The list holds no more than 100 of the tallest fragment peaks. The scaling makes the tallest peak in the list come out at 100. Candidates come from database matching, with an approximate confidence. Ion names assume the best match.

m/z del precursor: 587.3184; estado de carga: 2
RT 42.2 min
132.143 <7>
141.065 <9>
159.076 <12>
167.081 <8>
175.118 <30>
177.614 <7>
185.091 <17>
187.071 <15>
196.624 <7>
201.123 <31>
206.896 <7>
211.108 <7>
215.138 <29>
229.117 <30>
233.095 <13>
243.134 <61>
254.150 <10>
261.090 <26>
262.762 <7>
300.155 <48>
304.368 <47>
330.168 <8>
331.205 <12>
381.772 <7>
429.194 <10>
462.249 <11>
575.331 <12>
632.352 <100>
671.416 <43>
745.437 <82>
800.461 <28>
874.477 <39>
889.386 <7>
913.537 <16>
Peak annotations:
y1+ +R	175.12
y3+ +GV	331.21
y4+ +M	462.25
y5+ +L	575.33
y6+ +G	632.35
y7+ +L	745.44
y8+ +E	874.48
b2+ +AD	187.07
b3+ +L	300.16
b4+ +E	429.19
a2+	159.08
int(DL-CO)	201.12
int(LE-CO)	215.14
int(DL)	229.12
int(LE)	243.13
Best candidate: ADLELGLMGVR 99%
Calculated monoisotopic mass: 1172.6223 Da
Precursor mass error: -0.1 ppm
Bonds covered: 8 of 10
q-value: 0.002
Residues whose order the peaks leave open: A1-D2, G9-V10

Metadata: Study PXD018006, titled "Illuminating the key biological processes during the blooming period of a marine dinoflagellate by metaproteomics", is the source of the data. Sample: Prorocentrum donghaiense. Conditions of this sample: material: cells (field phytoplankton); setting: coastal sea, dinoflagellate bloom area; extract: tryptic peptides, high-pH reversed-phase fraction. Protease used: trypsin. Instrument: Q Exactive HF (fragmentation by HCD).